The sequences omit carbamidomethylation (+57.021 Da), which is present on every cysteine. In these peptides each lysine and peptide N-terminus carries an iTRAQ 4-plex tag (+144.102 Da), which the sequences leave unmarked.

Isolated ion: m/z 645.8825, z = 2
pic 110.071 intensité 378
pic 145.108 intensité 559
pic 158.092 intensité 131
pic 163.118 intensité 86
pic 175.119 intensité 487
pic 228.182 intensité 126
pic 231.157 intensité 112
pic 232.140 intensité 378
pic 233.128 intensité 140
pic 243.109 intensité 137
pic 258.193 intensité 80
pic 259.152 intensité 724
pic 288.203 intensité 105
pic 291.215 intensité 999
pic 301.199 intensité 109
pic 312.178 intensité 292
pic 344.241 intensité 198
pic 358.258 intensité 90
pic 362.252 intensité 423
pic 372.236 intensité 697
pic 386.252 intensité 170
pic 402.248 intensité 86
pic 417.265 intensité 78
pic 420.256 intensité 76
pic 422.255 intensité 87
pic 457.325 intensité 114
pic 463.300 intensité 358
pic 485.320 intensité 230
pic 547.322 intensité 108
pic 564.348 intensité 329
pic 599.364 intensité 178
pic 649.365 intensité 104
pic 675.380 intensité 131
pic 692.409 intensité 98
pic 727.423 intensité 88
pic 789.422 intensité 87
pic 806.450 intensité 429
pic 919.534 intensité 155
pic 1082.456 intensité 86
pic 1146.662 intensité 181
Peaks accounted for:
  291.22 y1
  362.25 y2
  463.30 y3
  564.35 y4
  692.41 y5
  806.45 y6
  919.53 y7
  259.15 b1
  372.24 b2
  485.32 b3
  599.36 b4
  727.42 b5
  547.32 y4-NH3
  675.38 y5-NH3
  789.42 y6-NH3
  231.16 a1
  344.24 a2
  457.33 a3
  243.11 int. NQ
  145.11 whole tag
Plausible peptides:
- NLINQTTAK | 99%
Precursor error: -3.3 ppm
Share of listed intensity explained: 65%
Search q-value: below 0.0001
Neutral mass: 1289.750 Da
Order taken from the database: none

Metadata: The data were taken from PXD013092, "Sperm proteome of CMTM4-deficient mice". The sample was obtained from Mus musculus. Protein digestion was performed with trypsin. Spectra from Q Exactive.